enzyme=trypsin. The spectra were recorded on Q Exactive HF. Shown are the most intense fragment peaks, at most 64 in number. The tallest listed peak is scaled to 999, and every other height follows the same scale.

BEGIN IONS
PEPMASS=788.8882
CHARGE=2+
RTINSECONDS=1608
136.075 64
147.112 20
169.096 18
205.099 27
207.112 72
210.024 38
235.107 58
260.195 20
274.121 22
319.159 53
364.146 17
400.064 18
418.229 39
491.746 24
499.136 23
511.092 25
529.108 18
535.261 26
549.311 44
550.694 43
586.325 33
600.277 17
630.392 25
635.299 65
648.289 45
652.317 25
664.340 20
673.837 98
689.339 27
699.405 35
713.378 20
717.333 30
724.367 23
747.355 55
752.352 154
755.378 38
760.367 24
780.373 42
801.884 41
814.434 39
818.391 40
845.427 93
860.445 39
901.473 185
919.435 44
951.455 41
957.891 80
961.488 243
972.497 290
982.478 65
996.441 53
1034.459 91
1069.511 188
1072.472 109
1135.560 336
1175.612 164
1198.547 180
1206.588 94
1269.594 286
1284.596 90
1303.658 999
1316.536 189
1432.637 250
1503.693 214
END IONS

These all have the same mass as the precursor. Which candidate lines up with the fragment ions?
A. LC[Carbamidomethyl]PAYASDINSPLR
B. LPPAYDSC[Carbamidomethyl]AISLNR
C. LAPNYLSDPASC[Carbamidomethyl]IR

Option A.

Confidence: 99%
Ion assignments:
| m/z | ion |
|---|---|
| 1303.658 | y12 |
| 1135.560 | y10 |
| 972.497 | y9 |
| 901.473 | y8 |
| 1206.588 | y11 |
| 136.075 | imm(Y) |
| 780.373 | prec-NH3++ |
| 814.434 | y7 |
| 699.405 | y6 |
| 586.325 | y5 |
| 652.317 | y12++ |
| 274.121 | b2 |